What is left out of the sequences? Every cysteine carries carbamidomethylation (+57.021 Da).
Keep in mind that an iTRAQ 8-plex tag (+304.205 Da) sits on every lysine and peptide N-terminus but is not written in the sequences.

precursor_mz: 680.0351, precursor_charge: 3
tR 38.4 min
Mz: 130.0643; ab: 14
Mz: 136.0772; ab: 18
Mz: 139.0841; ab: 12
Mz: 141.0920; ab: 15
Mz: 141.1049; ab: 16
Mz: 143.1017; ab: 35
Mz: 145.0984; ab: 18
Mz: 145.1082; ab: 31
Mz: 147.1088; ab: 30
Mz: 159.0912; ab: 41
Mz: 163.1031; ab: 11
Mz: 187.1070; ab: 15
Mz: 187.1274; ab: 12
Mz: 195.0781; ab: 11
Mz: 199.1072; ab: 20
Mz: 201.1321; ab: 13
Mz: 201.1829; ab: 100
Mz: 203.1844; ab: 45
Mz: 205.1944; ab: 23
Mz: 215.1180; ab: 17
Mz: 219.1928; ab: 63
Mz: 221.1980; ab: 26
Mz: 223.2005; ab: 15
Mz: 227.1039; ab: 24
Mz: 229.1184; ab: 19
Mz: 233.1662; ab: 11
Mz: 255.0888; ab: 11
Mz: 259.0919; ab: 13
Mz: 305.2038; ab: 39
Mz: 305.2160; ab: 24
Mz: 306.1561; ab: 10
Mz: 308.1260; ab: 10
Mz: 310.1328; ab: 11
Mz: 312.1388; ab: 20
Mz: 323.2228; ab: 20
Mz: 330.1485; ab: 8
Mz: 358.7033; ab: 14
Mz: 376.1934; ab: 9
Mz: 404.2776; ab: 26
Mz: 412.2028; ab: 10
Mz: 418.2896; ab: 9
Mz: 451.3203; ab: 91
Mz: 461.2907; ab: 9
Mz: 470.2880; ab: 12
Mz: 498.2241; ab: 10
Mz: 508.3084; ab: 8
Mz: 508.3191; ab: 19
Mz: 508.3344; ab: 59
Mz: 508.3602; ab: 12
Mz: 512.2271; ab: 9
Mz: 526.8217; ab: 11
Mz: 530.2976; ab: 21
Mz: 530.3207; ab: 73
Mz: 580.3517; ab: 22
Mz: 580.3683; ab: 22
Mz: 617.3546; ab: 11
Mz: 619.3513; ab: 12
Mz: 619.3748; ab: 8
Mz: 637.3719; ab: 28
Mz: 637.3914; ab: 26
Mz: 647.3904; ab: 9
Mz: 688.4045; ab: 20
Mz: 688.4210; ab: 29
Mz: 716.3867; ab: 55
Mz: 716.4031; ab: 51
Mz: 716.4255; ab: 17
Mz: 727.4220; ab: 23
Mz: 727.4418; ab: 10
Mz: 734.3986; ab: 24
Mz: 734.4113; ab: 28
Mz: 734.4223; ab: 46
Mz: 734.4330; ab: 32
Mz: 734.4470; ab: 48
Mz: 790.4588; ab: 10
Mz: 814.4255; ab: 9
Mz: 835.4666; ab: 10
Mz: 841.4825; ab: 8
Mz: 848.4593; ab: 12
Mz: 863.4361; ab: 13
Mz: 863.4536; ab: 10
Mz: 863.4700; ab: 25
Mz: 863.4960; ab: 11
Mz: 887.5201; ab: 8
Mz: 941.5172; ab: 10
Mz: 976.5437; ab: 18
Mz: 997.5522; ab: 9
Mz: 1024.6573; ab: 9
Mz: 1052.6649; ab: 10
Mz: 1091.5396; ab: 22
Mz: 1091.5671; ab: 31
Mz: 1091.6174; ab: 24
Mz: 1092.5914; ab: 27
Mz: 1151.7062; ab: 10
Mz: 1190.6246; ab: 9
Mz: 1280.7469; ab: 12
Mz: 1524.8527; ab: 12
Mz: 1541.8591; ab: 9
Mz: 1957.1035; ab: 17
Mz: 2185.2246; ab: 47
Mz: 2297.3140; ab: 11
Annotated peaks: 451.3203 [y1], 508.3344 [y2], 637.3914 [y3], 734.4330 [y4], 530.3207 [b2], 716.4031 [b3], 863.4700 [b4], 976.5437 [b5], 1091.5671 [b6], 619.3748 [y3-H2O], 716.4255 [y4-H2O], 688.4045 [a3], 159.0912 [imm W]
Peptide candidates: {"PQWFLDVNPEGK": "99%"}
PTMs: only the fixed ones
Calculated mass: 2037.1145 Da
Explained intensity: 23%
Bonds covered: 9 of 11
Organism: Arachis hypogaea
Neutral mass: 2037.083 Da
Order not shown by the fragments: P1-Q2, V7-N8

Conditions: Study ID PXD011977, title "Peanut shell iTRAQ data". The sample under study is from Arachis hypogaea. Conditions of this sample: run type: fraction series; material: shell; extract: high-pH reversed-phase peptide fraction; itraq channels: mixed treatment conditions. Digestion enzyme: trypsin. The measurements were made on TripleTOF 5600.